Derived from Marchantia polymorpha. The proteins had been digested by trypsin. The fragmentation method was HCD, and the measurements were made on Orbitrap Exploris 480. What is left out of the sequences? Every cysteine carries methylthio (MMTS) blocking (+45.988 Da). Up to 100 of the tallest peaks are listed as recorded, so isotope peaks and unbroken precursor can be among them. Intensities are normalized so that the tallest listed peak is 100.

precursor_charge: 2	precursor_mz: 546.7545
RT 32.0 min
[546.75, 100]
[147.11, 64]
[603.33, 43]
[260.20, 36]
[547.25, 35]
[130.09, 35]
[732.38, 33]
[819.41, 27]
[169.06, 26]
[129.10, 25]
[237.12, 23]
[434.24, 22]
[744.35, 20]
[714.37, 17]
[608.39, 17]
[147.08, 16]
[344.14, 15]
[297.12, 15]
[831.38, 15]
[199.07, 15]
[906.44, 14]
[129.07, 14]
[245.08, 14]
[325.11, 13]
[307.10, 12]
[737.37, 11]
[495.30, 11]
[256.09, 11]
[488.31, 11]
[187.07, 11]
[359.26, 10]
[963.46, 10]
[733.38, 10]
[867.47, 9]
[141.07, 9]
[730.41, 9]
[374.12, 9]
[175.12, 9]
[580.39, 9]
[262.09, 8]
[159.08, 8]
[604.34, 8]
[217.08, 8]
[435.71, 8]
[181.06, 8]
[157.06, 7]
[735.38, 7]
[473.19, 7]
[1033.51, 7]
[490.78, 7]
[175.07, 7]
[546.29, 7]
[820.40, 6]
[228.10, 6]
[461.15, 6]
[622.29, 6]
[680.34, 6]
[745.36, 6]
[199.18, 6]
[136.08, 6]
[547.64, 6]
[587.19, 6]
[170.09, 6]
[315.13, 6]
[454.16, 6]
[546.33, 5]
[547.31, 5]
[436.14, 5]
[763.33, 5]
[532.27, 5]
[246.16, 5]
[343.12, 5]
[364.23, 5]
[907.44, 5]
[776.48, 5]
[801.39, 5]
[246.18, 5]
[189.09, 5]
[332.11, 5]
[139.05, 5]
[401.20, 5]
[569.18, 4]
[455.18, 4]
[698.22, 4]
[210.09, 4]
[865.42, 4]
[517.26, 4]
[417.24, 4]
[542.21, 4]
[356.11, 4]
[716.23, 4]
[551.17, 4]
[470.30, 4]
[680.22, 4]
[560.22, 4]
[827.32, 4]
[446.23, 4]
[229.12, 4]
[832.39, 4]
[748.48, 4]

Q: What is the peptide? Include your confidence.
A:
#1 EGSSEDEVIK (99%)

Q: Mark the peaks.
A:
| m/z | ion |
|---|---|
| 147.11 | y1 |
| 260.20 | y2 |
| 359.26 | y3 |
| 488.31 | y4 |
| 603.33 | y5 |
| 732.38 | y6 |
| 819.41 | y7 |
| 906.44 | y8 |
| 963.46 | y9 |
| 187.07 | b2 |
| 129.10 | y1-H2O |
| 130.09 | y1-NH3 |
| 470.30 | y4-H2O |
| 714.37 | y6-H2O |
| 801.39 | y7-H2O |
| 401.20 | y7-H2O++ |
| 169.06 | b2-H2O |
| 256.09 | b3-H2O |
| 343.12 | b4-H2O |
| 587.19 | b6-H2O |
| 716.23 | b7-H2O |
| 159.08 | a2 |
| 332.11 | int SED |
| 344.14 | int DEV |
| 356.11 | int EDE-H2O |
| 374.12 | int EDE |
| 461.15 | int SEDE |
| 473.19 | int EDEV |
| 604.34 | y5 isotope |
| 733.38 | y6 isotope |
| 820.40 | y7 isotope |
| 907.44 | y8 isotope |
Probably mixed in: RPVAAIPAQGPHAEAR/3 at m/z 547.64, with y1 175.12, y2 246.16, y4 446.23, b5 495.30, b6 608.39, y6 680.34, y7 737.37, b8 776.48, y8 865.42, y10 1033.51